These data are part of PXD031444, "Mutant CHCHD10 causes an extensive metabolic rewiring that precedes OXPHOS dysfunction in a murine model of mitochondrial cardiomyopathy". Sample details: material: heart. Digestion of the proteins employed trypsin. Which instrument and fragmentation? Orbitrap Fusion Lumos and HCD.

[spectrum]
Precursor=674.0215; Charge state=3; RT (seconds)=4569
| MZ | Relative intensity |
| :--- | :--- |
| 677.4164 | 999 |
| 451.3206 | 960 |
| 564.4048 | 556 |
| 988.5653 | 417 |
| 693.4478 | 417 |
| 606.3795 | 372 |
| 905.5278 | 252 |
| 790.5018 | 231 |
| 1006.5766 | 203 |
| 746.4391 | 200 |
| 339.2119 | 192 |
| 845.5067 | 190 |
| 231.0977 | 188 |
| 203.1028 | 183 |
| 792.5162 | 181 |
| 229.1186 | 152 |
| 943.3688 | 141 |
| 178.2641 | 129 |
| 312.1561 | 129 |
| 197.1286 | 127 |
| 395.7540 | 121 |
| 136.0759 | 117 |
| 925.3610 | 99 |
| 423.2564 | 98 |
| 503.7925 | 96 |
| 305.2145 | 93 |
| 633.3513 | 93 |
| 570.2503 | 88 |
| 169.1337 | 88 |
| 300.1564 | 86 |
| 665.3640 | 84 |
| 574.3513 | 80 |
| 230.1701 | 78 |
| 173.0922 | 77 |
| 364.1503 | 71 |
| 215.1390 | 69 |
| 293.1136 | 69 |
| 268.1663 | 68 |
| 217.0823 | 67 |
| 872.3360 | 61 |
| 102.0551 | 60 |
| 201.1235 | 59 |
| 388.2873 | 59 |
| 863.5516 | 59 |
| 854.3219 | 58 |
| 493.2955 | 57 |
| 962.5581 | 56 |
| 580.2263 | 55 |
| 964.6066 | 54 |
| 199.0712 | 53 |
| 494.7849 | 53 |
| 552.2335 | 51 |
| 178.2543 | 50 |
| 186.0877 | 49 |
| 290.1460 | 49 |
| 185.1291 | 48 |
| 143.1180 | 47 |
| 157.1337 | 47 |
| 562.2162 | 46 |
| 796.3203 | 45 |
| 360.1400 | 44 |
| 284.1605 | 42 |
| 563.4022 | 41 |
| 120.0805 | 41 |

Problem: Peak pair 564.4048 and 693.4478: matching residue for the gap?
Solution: Subtraction gives 129.0430, which matches the residue mass of glutamate (E) (129.0426).

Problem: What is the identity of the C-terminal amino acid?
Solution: Lysine (K)

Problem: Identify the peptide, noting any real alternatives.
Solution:
1) TEEGYYEAITAVELK(+304.21) (almost certain)

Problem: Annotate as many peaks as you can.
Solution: immonium E = 102.06, immonium Y = 136.08, a2 = 203.10, b2 = 231.10, internal AVE = 300.16, whole tag = 305.21, b3 = 360.14, internal YEA = 364.15, y1 = 451.32, a5 = 552.23, b5-H2O = 562.22, y2 = 564.40, b5 = 580.23, y3 = 693.45, y4 = 792.52, b7-H2O = 854.32, y5 = 863.55, b7 = 872.34, b8-H2O = 925.36, b8 = 943.37, y6 = 964.61

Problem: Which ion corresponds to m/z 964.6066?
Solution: mz=964.6066; ion=y6; description=the last 6 residues (TAVELK), charge 1+